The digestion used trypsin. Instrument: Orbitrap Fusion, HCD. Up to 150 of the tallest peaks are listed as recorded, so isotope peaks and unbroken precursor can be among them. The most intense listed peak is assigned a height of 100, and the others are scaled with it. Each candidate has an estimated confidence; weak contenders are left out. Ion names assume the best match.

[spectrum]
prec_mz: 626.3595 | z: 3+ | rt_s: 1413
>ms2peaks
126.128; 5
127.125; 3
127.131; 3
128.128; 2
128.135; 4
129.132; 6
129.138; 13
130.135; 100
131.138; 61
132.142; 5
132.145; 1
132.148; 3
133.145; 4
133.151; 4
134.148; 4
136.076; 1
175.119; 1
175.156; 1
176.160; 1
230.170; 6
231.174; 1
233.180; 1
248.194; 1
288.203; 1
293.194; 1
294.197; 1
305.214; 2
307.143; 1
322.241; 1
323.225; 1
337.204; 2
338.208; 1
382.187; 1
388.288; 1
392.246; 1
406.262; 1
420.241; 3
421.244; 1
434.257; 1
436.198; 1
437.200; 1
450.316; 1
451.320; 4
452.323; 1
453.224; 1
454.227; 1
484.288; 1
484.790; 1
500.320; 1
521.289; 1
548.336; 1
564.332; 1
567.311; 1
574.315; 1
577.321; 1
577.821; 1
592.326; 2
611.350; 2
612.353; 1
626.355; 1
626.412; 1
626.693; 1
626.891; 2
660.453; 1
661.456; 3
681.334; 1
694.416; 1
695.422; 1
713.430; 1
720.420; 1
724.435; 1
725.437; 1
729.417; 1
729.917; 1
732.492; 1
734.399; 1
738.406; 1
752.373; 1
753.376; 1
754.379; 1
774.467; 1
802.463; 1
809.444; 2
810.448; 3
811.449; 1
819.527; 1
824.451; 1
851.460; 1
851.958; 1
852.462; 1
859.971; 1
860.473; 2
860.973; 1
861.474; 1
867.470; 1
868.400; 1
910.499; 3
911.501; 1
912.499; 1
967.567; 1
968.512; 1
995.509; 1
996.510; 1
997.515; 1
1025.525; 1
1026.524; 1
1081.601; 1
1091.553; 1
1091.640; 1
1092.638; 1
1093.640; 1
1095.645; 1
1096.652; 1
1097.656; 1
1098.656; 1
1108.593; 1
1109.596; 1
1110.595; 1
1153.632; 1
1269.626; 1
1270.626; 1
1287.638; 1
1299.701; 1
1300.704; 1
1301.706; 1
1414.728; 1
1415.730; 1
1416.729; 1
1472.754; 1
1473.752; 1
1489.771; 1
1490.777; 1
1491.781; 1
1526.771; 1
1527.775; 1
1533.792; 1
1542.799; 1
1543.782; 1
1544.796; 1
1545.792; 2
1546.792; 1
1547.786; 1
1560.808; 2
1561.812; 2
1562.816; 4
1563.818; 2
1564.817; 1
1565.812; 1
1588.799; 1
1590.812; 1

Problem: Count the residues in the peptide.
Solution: Its length is 8 residues.

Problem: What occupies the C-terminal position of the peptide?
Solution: Lysine [K].

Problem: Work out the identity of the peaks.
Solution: 451.320 [y1 +K(tmtpro)]; 611.350 [y2 +C(cam)]; 724.435 [y3 +L]; 910.499 [y5 +GE]; 1025.525 [y6 +D]; 729.417 [y7^2 +K(tmtpro)]; 420.241 [b1 +(tmtpro)-D]; 967.567 [b3 +K(tmtpro)D]; 484.288 [b3^2]; 1153.632 [b5 +GE]; 577.321 [b5^2]; 392.246 [a1]; 626.355 [prec^3]; 734.399 [internal K(tmtpro)DGE]; 305.214 [whole tag]; 126.128 [tag reporter]; 127.125 [tag reporter]; 127.131 [tag reporter]; 128.128 [tag reporter]; 128.135 [tag reporter]; 129.132 [tag reporter]; 129.138 [tag reporter]; 130.135 [tag reporter]; 131.138 [tag reporter]; 132.142 [tag reporter]; 132.145 [tag reporter]; 132.148 [tag reporter]; 133.145 [tag reporter]; 133.151 [tag reporter]; 134.148 [tag reporter]; 421.244 [b1 iso1]; 452.323 [y1 iso1]; 484.790 [b3^2 iso1]; 577.821 [b5^2 iso1]; 612.353 [y2 iso1]; 626.693 [prec^3 iso1]; 725.437 [y3 iso1]; 729.917 [y7^2 iso1]; 911.501 [y5 iso1]; 912.499 [y5 iso2]; 1026.524 [y6 iso1]

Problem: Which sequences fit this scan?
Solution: (tmtpro)-DK(tmtpro)DGELC(cam)K(tmtpro)
Confidence in the match: 0.99